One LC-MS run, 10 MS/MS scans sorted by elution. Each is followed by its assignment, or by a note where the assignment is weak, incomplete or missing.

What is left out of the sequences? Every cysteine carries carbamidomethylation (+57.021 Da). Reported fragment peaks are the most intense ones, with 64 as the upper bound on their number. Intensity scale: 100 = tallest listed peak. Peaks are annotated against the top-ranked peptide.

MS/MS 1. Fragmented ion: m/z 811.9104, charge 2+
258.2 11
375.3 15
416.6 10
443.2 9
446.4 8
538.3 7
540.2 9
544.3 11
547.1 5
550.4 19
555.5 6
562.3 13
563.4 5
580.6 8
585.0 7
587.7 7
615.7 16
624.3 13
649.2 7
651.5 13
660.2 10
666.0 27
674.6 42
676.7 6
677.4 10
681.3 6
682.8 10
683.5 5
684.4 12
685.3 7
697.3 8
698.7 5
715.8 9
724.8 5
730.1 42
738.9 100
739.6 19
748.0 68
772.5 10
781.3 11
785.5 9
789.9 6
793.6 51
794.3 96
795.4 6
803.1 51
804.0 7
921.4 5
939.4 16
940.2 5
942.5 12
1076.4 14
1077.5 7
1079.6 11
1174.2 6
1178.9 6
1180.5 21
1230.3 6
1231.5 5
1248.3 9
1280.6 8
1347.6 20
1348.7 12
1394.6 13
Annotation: y3 (375.3); y4 (446.4); y6 (684.4); y8 (942.5); y9 (1079.6); y9(2+) (540.2); y10 (1180.5); y12(2+) (697.3); y13(2+) (748.0); b4 (443.2); b5 (544.3); b6 (681.3); b8 (939.4); b9 (1076.4); b12 (1347.6); b12(2+) (674.6); y2-H2O (258.2); b8-H2O (921.4); b13(2+) or y13-H2O(2+) (738.9); precursor-H2O(2+) (803.1); y6+i (685.3); b8+i (940.2); b9+i (1077.5); b12+i (1348.7)
Proposed sequence: KTNVTHEEHTAVEK
Posterior probability: 0.99

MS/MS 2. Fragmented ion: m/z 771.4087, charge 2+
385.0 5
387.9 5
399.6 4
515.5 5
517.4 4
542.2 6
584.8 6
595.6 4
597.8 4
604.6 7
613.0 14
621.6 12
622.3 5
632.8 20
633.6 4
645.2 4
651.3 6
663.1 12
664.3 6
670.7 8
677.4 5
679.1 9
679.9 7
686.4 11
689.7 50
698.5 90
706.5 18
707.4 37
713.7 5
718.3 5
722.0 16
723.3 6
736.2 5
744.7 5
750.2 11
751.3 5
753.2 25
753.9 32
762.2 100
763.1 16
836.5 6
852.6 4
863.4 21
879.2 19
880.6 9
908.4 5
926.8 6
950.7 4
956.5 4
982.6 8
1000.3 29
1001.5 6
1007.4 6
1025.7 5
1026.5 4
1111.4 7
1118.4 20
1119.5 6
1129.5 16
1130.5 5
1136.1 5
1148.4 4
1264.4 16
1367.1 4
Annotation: y5 (663.1); y7 (863.4); y8 (1000.3); y9 (1129.5); y10(2+) (621.6); y11(2+) (686.4); y12(2+) (722.0); b5 (542.2); b6 (679.1); b7 (750.2); b8 (879.2); b9 (1007.4); b11 (1264.4); b11(2+) (632.8); b12(2+) (698.5); y5-H2O (645.2); y9-H2O (1111.4); b10-H2O (1118.4); a4 (385.0); precursor-H2O(2+) (762.2); b7+i (751.3); y8+i (1001.5); b10-H2O+i (1119.5); y9+i (1130.5)
Proposed sequence: VAEIEHAEKEKMK
Posterior probability: 0.99

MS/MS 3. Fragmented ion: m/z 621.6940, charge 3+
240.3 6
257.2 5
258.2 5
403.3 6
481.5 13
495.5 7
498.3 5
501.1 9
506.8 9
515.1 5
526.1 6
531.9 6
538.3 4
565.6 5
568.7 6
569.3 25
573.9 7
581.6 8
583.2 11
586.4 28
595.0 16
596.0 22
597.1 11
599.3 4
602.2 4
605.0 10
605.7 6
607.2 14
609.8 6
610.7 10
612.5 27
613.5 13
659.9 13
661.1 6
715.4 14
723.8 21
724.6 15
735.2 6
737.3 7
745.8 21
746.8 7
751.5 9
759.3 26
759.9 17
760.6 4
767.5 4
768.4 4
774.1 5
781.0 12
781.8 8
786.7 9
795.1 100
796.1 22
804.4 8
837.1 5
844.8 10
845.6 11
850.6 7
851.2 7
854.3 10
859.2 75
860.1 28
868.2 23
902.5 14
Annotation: y8 (902.5); y14(2+) (804.4); y15(2+) (854.3); b4 (498.3); b6 (751.5); b8(2+) (481.5); b9(2+) (531.9); b10(2+) (596.0); b11(2+) (659.9); b12(2+) (723.8); b13(2+) (759.3); b13(3+) (506.8); b14(2+) (795.1); b15(2+) (859.2); y2-H2O (257.2)
Proposed sequence: RVIERPPLTQQQAAQK
Posterior probability: 0.99

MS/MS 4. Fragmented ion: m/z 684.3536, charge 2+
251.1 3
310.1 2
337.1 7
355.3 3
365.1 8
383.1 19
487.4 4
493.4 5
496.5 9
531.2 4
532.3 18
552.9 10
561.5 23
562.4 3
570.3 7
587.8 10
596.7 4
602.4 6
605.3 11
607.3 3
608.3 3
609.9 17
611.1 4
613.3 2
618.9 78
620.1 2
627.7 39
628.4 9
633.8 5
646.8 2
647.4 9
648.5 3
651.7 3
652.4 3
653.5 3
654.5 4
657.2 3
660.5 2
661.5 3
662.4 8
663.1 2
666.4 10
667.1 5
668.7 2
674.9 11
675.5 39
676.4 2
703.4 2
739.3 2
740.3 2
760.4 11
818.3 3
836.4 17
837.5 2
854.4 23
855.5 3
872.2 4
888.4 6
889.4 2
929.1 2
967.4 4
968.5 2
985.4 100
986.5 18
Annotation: y4 (532.3); y5 (647.4); y6 (760.4); y7 (888.4); y8 (985.4); y8(2+) (493.4); y10(2+) (605.3); y11(2+) (633.8); b4 (383.1); b6 (608.3); b8 (836.4); b11(2+) (618.9); y8-H2O (967.4); b4-H2O (365.1); b8-H2O (818.3); precursor-H2O(2+) (675.5); y5+i (648.5); b8+i (837.5); y7+i (889.4); y8+i (986.5)
Proposed sequence: TGSHPKLDREDL
Posterior probability: 0.99

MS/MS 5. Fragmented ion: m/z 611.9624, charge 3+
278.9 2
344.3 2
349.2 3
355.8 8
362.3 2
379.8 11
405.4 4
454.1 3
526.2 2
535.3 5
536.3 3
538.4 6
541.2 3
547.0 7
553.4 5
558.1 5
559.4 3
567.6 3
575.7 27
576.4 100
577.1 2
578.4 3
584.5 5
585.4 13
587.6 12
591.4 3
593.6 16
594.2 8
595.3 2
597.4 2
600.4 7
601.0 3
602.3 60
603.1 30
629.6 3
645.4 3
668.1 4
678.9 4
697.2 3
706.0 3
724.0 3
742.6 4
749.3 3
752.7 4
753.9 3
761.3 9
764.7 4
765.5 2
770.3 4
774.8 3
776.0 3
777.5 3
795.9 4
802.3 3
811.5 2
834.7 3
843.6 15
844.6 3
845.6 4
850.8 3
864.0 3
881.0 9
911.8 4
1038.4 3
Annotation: no assignments
Proposed sequence: unknown

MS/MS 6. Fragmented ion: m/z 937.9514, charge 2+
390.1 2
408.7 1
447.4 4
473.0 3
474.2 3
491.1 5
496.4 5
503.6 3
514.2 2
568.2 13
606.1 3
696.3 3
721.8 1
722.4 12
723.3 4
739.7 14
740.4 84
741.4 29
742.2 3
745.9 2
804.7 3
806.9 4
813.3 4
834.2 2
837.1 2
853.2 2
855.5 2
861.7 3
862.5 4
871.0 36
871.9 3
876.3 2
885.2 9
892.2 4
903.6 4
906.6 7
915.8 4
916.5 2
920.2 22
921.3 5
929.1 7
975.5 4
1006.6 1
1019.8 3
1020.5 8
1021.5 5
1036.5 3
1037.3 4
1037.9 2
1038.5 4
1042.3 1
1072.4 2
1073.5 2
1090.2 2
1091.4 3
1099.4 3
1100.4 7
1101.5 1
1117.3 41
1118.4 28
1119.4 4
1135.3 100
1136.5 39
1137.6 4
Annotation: no assignments
Proposed sequence: not identified

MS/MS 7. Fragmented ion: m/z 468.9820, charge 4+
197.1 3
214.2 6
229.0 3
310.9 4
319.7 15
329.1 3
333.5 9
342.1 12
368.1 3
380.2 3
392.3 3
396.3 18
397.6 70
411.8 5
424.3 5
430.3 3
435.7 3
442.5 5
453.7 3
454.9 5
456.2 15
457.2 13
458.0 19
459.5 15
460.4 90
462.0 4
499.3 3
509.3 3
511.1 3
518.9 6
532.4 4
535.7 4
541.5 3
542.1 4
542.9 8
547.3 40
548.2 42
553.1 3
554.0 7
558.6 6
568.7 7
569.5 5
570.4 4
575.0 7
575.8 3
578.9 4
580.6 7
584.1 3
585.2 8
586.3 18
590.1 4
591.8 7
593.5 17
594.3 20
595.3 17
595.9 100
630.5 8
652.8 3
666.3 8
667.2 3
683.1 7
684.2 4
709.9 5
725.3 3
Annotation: no assignments
Proposed sequence: unknown

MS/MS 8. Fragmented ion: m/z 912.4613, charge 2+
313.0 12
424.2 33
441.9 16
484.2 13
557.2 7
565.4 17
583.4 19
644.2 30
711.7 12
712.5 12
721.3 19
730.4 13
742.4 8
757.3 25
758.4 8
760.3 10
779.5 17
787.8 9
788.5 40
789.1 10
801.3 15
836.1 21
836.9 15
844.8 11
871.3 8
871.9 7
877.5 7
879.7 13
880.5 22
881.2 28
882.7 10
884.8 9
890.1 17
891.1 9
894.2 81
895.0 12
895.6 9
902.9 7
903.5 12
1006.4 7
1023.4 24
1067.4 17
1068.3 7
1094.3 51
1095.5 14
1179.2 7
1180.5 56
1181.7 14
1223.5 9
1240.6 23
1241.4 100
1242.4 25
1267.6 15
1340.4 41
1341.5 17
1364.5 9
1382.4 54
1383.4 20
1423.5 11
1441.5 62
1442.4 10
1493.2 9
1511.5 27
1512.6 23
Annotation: no assignments
Proposed sequence: unidentified

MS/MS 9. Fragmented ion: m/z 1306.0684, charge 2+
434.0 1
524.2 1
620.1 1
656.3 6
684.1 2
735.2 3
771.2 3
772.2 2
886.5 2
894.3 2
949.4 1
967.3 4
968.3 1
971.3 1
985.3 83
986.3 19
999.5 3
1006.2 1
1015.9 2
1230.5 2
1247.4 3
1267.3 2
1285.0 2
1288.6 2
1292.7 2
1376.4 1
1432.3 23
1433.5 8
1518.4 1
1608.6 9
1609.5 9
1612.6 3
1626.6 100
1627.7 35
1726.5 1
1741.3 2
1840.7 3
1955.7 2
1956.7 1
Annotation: y8 (999.5); y12 (1432.3); y14 (1626.6); b4 (524.2); b8 (985.3); b14 (1612.6); b17 (1955.7); y14-H2O (1608.6); b8-H2O (967.3); b8-H2O+i (968.3); b8+i (986.3); y12+i (1433.5); y14-H2O+i (1609.5); y14+i (1627.7); b17+i (1956.7)
Proposed sequence: HLCICSVDPPGCTDIDDALHCR
Posterior probability: 0.90

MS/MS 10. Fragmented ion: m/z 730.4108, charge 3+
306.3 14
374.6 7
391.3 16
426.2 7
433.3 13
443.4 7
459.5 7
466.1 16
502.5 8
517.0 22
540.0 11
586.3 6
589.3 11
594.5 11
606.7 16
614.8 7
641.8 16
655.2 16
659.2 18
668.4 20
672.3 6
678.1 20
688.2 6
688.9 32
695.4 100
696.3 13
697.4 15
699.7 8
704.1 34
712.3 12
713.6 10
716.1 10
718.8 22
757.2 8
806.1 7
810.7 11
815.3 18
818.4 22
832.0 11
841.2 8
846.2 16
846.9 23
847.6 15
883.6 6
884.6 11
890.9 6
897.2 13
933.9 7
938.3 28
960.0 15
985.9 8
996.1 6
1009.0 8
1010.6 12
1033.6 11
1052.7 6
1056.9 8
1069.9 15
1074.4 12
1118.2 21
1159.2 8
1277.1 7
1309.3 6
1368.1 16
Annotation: no assignments
Proposed sequence: unassigned

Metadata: Organism: Homo sapiens. Conditions of this sample: material: cultured cells; health: colorectal cancer; mixed cell lines: SW480 (non-metastatic) and SW620 (metastatic). Enzyme: trypsin. Mass spectrometer used: LTQ Orbitrap Velos. Expect fragment mass errors of up to 0.5 m/z.